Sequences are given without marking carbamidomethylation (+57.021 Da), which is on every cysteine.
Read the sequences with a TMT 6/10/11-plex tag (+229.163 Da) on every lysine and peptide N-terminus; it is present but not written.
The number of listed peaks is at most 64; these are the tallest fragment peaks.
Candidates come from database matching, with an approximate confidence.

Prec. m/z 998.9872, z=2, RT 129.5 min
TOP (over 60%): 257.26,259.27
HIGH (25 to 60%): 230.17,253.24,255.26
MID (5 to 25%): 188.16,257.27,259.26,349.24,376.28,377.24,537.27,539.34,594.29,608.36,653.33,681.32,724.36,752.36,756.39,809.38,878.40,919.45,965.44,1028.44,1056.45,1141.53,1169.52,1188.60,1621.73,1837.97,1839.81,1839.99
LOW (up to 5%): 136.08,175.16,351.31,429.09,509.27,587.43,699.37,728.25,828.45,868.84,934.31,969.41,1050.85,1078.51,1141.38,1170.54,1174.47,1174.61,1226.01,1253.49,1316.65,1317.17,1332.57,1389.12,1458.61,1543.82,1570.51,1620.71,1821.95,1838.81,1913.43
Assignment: FCSQGCYNDFLK [0.99]
Mods: only the fixed ones | Mass error: +0.5 ppm | Explained intensity: 25% | Bonds covered: 6 of 11 | Neutral mass: 1995.960 Da | Termini: one end was not made by the enzyme
Explained peaks: 230.17 = tag ion, 809.38 = b5, 752.36 = b4, 1188.60 = y7, 724.36 = a4, 377.24 = b1, 376.28 = y1, 349.24 = a1, 537.27 = b2, 1621.73 = b11, 509.27 = a2, 969.41 = b6, 1620.71 = y11, 136.08 = imm Y

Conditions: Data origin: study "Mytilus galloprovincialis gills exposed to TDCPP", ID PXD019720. The sample is from Mytilus galloprovincialis. Sample details: run type: fraction series; material: gills; mixed conditions: control, solvent control (acetone) and TDCPP 10 µg/L at 7 and 28 days; extract: high pH reversed-phase peptide fraction; fraction: fraction 7. The proteins were cleaved with trypsin. Data were collected on LTQ Orbitrap Elite.